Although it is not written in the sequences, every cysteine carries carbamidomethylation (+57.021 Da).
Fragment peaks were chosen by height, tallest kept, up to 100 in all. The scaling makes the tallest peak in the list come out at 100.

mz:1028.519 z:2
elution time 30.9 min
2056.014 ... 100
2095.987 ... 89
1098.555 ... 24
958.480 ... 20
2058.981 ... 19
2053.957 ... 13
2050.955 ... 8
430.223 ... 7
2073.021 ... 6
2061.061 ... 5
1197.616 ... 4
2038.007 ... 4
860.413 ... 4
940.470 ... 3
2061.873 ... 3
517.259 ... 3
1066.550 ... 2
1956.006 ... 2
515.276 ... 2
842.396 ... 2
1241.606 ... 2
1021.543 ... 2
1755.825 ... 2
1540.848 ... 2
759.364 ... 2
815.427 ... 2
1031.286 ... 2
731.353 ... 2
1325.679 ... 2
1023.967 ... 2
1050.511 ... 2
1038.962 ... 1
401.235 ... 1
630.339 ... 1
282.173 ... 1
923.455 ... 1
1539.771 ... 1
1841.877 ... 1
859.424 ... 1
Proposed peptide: VTVTNDTGAVPWGQLSPGEK [90%]
Theoretical neutral mass: 2055.0273 Da | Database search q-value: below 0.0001
Matched peaks:
| m/z | ion |
|---|---|
| 2056.014 | p |
| 1098.555 | y10 |
| 958.480 | b10 |
| 430.223 | y4 |
| 1197.616 | y11 |
| 940.470 | b10-H2O |
| 517.259 | y5 |
| 515.276 | b5 |
| 842.396 | b9-NH3 |
| 1241.606 | b12 |
| 815.427 | y8 |
| 731.353 | b7 |
| 1325.679 | y13 |
| 401.235 | b4 |
| 630.339 | y6 |
| 1539.771 | b15 |
| 859.424 | b9 |

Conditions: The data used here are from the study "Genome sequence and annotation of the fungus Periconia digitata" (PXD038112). The sample comes from Periconia digitata. Sample conditions: strain: Y3 (CNCM I-4278); material: mycelium. Protein digestion was performed with trypsin. Measured on timsTOF Pro.